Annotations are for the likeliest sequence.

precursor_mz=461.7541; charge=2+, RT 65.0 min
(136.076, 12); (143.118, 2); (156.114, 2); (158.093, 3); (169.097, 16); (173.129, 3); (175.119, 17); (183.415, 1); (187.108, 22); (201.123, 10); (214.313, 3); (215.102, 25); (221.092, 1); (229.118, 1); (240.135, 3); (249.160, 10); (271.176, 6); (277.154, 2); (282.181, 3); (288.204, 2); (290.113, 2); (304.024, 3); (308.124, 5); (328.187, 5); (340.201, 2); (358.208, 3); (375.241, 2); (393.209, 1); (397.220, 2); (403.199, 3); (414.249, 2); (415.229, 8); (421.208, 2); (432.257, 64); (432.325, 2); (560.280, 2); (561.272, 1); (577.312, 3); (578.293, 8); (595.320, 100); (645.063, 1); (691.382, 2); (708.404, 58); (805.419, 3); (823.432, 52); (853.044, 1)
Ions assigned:
| m/z | ion |
|---|---|
| 136.076 | imm. Y |
| 158.093 | y1-NH3 |
| 173.129 | internal SI-CO |
| 175.119 | y1 |
| 187.108 | a2 |
| 201.123 | internal SI |
| 215.102 | b2 |
| 221.092 | internal YG |
| 229.118 | internal DI |
| 249.160 | internal IY-CO |
| 271.176 | y2-NH3 |
| 277.154 | internal IY |
| 288.204 | y2 |
| 290.113 | internal YGS-H2O |
| 308.124 | internal YGS |
| 328.187 | b3 |
| 358.208 | y3-NH3 |
| 414.249 | y4-H2O |
| 415.229 | y4-NH3 |
| 421.208 | internal IYGS |
| 432.257 | y4 |
| 577.312 | y5-H2O |
| 578.293 | y5-NH3 |
| 595.320 | y5 |
| 691.382 | y6-NH3 |
| 708.404 | y6 |
| 805.419 | y7-H2O |
| 823.432 | y7 |
Peptide call: VDIYGSIR, 99%
Molecular formula: C41H67N11O13; Calculated mass: 921.4920 Da; From protein: Outer membrane protein (HCBAA847_1133, A0AAI8QH29); Taxon: Helicobacter cinaedi; Neutral mass: 921.494 Da

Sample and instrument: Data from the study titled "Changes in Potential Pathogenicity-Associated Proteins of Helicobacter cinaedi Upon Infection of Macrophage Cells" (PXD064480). Origin (species): Helicobacter cinaedi CCUG 18818 = ATCC BAA-847. Conditions of this sample: strain: ATCC BAA-847. Digestion: trypsin. Mass spectrometer used: Q Exactive HF.